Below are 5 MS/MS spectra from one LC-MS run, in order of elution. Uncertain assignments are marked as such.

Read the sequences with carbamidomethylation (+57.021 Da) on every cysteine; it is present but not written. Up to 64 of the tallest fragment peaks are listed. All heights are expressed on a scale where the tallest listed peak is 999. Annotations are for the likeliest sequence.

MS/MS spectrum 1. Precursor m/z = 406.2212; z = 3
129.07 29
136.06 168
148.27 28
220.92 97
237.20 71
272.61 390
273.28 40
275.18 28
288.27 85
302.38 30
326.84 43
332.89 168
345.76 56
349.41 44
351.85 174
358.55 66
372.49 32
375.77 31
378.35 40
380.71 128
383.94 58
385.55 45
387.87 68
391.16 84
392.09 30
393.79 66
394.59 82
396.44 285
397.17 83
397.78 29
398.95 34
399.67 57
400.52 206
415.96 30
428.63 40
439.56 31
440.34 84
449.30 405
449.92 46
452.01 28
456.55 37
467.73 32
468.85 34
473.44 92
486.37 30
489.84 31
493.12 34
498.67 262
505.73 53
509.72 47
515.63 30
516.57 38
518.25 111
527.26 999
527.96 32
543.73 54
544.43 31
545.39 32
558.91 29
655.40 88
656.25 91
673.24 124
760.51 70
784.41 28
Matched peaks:
mz,ion
288.27,y2
473.44,y4
760.51,y7
380.71,y7++
449.30,y8++
498.67,y9++
332.89,y9+++
527.26,y10++
220.92,b2
518.25,y10-H2O++
272.61,b5++ or y5++
655.40,y6-H2O or b6-H2O
673.24,b6 or y6
400.52,parent-H2O+++
136.06,imm. Y
Putative peptide: YGVHSEAGKLR (secure, 99%)

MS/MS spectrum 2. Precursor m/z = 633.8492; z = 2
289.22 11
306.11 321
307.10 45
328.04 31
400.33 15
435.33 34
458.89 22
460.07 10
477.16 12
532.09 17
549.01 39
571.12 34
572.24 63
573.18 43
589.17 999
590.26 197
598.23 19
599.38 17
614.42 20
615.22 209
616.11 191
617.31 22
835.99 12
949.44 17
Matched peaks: none made
Putative peptide: unassigned

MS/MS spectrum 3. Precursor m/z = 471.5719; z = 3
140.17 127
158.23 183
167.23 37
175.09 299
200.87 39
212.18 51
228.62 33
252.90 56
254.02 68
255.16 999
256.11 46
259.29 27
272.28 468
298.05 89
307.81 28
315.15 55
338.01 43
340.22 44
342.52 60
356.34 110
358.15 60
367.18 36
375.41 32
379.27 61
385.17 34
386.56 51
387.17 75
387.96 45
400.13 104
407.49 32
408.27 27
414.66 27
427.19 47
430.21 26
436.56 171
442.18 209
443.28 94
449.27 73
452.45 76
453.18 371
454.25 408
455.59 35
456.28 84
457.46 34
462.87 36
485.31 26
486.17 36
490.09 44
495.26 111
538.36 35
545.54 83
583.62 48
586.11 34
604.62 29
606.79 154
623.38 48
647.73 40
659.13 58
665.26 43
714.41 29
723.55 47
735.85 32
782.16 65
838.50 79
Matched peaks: none made
Putative peptide: no reliable match

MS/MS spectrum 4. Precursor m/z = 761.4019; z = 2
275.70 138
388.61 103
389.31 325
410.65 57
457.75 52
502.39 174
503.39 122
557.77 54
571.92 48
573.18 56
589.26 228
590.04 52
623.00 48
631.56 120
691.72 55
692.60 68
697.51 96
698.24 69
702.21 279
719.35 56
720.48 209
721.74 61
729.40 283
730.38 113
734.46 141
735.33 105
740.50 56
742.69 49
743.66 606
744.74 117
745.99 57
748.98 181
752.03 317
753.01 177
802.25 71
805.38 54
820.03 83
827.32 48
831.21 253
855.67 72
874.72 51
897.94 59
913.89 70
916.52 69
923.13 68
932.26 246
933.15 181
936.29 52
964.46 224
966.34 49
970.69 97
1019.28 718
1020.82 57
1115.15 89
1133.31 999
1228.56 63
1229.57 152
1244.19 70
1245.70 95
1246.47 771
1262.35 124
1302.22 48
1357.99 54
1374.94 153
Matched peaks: none made
Putative peptide: no confident match

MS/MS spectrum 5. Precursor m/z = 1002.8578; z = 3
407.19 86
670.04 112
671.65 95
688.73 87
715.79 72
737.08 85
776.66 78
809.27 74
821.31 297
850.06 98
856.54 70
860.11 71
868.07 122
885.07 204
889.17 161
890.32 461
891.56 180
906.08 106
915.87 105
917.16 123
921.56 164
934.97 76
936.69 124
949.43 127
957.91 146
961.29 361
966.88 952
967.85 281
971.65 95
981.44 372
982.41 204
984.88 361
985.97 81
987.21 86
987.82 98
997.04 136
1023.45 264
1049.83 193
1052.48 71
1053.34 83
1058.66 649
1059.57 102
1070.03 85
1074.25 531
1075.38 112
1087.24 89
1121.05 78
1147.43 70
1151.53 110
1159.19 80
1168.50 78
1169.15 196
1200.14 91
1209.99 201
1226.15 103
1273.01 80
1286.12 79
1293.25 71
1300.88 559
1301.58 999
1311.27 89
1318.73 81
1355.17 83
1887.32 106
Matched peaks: none made
Putative peptide: no reliable match

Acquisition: Proteins were proteolysed with trypsin. Tandem mass spectra were obtained on LTQ Orbitrap by means of CID fragmentation. Fragment tolerance: 0.5 m/z.